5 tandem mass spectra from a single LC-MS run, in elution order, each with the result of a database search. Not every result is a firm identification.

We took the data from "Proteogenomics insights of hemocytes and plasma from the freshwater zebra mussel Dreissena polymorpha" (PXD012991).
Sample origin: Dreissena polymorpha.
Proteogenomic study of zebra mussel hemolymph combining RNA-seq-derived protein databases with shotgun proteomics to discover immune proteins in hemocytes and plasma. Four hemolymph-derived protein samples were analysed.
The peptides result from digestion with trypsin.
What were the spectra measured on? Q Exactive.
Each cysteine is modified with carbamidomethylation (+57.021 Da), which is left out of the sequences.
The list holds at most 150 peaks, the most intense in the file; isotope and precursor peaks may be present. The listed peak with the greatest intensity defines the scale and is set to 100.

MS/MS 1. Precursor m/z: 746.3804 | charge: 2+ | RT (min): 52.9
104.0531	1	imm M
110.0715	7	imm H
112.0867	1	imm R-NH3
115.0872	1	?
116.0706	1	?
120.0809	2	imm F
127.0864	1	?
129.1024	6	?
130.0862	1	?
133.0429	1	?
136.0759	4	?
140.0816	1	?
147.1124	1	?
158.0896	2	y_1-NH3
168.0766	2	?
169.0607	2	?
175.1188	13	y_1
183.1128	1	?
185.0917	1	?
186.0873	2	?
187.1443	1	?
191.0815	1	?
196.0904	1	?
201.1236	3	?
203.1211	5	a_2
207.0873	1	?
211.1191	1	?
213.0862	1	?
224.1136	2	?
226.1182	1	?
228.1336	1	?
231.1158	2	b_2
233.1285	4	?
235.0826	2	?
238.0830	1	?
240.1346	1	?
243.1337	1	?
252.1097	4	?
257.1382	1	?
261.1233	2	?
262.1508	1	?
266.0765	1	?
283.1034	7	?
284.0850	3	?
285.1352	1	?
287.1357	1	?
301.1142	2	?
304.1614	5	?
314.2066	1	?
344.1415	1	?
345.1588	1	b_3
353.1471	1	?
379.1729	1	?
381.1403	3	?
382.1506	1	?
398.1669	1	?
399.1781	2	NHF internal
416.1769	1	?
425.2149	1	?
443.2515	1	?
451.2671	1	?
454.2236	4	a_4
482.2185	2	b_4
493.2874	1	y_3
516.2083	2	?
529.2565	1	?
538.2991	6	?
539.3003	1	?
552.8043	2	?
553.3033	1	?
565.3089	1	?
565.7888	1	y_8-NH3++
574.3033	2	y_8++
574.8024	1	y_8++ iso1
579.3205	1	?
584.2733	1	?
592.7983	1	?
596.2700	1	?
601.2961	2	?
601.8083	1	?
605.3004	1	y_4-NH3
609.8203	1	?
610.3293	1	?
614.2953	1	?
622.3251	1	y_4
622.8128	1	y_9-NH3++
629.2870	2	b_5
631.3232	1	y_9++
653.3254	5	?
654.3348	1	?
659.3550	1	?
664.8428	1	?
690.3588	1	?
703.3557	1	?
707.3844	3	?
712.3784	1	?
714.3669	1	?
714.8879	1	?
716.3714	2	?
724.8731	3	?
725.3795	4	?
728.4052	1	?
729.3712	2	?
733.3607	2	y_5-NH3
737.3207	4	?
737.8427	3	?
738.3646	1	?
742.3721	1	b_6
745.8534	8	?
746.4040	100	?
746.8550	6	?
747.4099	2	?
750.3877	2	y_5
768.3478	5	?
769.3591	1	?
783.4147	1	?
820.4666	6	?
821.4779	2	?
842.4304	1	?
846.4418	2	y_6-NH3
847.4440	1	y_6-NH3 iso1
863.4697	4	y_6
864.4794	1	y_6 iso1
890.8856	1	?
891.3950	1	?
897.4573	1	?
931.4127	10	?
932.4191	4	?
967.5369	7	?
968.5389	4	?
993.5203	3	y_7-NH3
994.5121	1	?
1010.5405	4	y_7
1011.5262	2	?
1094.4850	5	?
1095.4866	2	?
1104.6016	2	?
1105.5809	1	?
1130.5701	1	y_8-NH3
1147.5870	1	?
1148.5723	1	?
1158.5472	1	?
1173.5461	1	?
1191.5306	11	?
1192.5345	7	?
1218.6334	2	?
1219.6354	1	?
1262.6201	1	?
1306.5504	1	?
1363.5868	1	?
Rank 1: MVNHFIQEFK(+43.01)R
How sure: 85%

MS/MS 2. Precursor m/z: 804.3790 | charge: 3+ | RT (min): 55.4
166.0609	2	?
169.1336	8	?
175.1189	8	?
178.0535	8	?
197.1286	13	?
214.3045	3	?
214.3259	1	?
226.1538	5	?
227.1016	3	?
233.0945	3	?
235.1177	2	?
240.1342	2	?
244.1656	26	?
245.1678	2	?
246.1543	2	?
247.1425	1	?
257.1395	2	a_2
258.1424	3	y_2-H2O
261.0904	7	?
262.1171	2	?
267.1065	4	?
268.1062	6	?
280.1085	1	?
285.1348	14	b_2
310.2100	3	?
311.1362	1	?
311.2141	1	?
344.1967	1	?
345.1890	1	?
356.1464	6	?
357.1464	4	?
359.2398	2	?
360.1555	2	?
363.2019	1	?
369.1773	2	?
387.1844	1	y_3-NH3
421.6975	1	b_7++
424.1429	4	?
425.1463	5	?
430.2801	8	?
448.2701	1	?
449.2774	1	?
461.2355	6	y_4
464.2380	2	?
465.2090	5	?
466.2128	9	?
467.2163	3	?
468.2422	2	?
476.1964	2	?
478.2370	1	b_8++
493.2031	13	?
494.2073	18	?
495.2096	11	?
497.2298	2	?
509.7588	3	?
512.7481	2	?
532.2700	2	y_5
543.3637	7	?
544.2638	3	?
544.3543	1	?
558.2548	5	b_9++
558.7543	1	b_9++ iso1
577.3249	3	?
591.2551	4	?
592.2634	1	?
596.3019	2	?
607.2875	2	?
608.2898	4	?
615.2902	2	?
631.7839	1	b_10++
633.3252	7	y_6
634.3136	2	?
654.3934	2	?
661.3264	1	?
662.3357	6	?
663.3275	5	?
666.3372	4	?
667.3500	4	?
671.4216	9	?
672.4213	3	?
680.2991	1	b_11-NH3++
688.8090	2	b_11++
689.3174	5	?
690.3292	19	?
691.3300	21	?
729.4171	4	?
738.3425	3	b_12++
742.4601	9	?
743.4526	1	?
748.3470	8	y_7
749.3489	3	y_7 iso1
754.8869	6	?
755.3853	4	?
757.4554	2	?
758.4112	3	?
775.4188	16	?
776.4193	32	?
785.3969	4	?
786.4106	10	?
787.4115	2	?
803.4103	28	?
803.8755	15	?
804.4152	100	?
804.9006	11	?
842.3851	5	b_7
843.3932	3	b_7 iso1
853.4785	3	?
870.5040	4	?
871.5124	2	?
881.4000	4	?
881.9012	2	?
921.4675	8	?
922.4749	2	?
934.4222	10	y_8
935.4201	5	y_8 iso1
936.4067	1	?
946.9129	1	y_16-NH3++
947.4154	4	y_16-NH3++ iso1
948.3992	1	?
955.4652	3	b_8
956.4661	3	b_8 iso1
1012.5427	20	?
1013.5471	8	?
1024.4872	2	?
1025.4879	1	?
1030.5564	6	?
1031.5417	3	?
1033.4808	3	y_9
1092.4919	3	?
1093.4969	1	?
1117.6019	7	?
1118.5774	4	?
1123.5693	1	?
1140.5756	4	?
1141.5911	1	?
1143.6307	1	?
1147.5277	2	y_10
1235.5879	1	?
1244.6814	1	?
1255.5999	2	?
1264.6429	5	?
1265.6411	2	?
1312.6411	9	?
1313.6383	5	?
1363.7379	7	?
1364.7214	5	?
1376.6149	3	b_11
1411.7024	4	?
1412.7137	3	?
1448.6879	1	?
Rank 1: FHTNRGEICFNVWDTAGQEK at M+2
How sure: 90%

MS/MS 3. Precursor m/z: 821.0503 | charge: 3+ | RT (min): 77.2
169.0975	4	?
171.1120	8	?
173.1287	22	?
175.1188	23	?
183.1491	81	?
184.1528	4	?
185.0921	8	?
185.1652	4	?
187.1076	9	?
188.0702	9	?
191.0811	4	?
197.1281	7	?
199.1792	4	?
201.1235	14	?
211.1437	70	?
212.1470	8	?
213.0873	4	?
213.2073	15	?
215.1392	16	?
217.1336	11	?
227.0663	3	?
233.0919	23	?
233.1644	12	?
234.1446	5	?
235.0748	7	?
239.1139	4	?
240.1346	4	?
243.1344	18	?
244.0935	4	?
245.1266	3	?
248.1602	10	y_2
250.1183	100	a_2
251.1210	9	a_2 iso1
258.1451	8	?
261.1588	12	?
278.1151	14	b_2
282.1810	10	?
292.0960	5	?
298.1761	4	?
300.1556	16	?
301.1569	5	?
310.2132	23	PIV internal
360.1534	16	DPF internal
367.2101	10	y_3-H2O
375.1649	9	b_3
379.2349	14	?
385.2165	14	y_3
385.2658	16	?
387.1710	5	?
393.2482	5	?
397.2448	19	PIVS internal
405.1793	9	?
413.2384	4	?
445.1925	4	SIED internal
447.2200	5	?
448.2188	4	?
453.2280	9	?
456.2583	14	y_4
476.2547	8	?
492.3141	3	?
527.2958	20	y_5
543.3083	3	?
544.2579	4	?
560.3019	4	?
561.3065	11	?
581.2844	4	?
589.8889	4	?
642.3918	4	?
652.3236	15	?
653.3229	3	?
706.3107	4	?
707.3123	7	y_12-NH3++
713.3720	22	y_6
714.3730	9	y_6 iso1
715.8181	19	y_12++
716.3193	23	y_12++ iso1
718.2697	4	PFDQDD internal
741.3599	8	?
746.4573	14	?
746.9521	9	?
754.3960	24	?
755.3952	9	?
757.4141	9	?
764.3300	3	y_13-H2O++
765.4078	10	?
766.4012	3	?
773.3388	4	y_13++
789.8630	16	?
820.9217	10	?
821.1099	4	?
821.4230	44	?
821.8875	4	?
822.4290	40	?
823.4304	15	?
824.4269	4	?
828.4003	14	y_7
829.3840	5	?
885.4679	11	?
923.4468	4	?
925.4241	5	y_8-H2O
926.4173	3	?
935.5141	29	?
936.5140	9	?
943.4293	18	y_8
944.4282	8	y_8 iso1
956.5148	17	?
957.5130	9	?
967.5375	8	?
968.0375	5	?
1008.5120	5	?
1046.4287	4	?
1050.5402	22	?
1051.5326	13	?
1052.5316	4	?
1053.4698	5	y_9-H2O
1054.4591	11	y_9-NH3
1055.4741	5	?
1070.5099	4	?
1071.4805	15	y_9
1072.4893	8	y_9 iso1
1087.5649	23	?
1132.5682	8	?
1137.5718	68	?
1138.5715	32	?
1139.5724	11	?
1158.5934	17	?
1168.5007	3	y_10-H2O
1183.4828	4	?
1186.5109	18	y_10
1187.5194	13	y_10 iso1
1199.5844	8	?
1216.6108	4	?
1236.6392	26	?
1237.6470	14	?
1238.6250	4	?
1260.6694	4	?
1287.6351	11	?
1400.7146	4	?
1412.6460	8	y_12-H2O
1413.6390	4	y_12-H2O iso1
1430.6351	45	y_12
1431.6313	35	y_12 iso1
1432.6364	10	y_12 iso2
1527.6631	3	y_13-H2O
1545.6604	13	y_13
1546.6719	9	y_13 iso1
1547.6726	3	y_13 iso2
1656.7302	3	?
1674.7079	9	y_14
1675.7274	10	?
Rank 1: NYPIVSIEDPFDQDDWAAHTK
How sure: 75%

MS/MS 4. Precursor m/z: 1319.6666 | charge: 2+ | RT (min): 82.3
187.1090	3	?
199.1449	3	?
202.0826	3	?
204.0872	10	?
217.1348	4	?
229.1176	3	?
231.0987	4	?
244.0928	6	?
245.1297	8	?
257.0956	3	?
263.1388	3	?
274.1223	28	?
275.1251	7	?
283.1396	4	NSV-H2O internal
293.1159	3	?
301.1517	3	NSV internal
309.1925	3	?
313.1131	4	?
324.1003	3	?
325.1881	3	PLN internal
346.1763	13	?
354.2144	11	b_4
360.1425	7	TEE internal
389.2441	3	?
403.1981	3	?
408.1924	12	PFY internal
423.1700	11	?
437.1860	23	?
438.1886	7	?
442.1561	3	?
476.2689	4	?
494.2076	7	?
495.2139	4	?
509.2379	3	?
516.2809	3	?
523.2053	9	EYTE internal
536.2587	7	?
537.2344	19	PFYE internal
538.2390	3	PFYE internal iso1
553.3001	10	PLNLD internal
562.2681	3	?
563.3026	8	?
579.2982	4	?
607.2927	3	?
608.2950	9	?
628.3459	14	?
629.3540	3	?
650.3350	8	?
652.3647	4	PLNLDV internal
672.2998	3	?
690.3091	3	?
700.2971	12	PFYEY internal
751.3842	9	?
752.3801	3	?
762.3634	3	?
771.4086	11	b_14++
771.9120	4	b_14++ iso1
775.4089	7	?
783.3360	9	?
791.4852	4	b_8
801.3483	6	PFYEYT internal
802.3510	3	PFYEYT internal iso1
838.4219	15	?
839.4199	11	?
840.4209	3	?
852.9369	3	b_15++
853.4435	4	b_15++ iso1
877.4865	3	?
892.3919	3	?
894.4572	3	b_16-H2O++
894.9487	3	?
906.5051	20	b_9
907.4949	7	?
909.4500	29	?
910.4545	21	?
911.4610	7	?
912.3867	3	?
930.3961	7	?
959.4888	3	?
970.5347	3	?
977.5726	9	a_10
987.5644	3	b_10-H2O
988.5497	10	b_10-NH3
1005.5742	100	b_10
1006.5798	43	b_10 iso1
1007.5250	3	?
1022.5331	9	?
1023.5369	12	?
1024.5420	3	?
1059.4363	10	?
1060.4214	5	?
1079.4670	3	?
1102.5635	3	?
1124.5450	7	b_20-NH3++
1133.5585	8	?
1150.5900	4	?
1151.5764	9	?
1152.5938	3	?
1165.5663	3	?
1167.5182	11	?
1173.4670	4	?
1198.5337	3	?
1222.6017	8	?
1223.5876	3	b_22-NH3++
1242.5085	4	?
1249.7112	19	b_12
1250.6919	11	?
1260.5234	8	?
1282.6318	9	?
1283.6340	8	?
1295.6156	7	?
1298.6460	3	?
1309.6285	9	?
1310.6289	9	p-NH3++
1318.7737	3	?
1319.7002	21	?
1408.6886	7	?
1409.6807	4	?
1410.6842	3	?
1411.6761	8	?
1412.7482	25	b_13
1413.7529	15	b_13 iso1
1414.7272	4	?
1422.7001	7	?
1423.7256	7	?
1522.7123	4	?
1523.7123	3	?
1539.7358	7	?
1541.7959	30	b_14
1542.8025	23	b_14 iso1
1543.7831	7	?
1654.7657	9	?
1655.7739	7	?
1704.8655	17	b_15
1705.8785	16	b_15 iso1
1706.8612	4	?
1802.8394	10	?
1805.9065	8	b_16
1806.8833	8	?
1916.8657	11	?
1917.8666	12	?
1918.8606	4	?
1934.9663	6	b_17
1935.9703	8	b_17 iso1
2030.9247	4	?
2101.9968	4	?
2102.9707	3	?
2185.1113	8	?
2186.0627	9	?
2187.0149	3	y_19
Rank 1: KGPAPLNLDVPFYEYTEENSVVVG at M+1
How sure: 85%

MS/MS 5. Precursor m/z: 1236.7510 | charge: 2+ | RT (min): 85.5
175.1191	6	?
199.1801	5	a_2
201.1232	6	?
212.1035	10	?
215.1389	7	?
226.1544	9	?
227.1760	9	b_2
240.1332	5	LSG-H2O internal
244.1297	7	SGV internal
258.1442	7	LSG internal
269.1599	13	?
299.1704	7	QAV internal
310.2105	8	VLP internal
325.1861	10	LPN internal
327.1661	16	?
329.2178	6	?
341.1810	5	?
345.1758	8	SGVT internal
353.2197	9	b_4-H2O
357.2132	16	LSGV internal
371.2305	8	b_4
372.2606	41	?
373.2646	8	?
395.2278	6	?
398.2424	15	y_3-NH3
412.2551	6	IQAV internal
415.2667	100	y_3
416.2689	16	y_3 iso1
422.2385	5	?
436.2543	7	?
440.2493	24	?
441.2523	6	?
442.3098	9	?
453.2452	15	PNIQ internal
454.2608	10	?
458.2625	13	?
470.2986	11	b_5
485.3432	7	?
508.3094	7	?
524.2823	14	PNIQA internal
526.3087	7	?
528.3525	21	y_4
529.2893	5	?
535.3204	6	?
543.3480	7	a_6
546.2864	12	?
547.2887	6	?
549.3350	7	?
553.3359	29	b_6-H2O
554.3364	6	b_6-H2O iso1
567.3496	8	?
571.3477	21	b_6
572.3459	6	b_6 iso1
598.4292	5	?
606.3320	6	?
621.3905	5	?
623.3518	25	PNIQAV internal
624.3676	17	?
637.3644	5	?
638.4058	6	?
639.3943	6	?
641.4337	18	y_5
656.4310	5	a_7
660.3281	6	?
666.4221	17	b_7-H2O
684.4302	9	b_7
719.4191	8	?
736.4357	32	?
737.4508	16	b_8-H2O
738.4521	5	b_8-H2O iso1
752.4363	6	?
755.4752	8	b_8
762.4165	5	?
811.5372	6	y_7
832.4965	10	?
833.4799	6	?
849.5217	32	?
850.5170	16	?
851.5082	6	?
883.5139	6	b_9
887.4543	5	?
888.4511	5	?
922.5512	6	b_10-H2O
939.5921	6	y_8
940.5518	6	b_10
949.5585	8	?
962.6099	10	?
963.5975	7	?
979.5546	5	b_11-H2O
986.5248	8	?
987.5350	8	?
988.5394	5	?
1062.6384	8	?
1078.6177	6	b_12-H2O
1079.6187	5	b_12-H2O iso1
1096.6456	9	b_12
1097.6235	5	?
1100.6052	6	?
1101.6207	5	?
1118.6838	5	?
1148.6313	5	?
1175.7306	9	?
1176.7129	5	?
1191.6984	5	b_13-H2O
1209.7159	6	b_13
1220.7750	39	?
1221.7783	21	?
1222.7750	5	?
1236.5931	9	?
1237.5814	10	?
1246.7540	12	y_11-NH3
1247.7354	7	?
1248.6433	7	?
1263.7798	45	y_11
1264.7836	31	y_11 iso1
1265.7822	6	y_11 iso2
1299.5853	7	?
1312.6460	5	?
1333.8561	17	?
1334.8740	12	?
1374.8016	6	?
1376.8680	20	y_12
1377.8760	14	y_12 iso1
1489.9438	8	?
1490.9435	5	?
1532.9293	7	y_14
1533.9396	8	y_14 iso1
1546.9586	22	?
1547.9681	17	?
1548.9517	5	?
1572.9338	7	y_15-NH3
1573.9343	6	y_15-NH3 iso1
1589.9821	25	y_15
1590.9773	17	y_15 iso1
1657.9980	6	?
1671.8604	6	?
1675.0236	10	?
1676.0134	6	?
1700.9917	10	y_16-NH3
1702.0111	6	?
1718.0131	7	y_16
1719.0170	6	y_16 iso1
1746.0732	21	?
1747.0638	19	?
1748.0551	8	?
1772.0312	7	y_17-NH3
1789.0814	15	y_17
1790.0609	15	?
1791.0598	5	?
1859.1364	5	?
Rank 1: LLSGVTIAQGGVLPNIQAVLLPK(+43.01)K
How sure: 90%